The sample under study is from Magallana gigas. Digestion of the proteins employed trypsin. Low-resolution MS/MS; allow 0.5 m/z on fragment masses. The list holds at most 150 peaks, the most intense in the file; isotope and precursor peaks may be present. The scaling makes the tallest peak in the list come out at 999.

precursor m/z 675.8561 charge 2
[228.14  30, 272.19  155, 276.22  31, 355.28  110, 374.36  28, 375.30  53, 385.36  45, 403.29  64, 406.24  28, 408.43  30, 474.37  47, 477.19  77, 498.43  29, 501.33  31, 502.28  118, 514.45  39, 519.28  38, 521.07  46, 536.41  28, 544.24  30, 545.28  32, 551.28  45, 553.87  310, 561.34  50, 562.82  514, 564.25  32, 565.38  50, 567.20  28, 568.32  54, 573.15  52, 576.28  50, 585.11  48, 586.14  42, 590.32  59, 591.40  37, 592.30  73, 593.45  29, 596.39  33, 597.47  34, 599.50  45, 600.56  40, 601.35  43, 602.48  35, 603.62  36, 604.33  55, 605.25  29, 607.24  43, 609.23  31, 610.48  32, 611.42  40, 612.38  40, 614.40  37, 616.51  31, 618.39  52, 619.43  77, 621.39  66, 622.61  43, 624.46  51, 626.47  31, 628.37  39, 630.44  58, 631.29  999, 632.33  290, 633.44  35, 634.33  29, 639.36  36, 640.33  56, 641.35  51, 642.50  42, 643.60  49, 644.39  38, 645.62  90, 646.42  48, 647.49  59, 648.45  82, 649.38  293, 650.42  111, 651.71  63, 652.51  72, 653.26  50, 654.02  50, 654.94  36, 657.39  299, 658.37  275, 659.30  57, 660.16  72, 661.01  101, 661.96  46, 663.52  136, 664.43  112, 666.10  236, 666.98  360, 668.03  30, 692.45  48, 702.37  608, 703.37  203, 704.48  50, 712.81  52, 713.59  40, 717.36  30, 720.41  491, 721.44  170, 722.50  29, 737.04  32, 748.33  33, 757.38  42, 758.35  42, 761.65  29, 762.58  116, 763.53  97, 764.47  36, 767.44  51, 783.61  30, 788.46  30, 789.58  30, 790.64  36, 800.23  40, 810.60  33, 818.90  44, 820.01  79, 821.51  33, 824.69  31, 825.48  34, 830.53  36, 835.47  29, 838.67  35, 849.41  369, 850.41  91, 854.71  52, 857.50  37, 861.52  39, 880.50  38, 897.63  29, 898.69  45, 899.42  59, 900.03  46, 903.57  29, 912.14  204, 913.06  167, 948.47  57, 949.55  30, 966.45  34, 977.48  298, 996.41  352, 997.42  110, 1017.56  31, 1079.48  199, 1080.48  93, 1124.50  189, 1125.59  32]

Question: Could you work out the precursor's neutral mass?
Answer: The calculation (m/z − 1.00728) × 2 returns 1349.698 Da.

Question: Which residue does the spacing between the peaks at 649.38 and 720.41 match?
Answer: The gap is 71.03, which matches alanine (A), residue mass 71.04.

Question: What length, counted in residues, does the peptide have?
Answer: The peptide is 11 residues long.

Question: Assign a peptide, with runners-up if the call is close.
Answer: LLQFFAPMMPR
Assignment confidence: 0.99

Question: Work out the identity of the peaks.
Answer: 272.19 -> y2, 355.28 -> b3, 403.29 -> y3, 502.28 -> b4, 562.82 -> y9++, 631.29 -> y5, 649.38 -> b5, 650.42 -> b5 isotope, 666.98 -> precursor-H2O++, 702.37 -> y6, 720.41 -> b6, 721.44 -> b6 isotope, 849.41 -> y7, 850.41 -> y7 isotope, 948.47 -> b8, 949.55 -> b8 isotope, 996.41 -> y8, 997.42 -> y8 isotope, 1079.48 -> b9, 1080.48 -> b9 isotope, 1124.50 -> y9, 1125.59 -> y9 isotope

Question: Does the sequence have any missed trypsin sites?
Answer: It has none.

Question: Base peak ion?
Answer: Ion: y5. m/z: 631.29. Corresponds to the last 5 residues (PMMPR), charge 1+.

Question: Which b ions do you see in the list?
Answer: b3, b4, b5, b6, b8 and b9.

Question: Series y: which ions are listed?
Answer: y2, y3, y5, y6, y7, y8 and y9.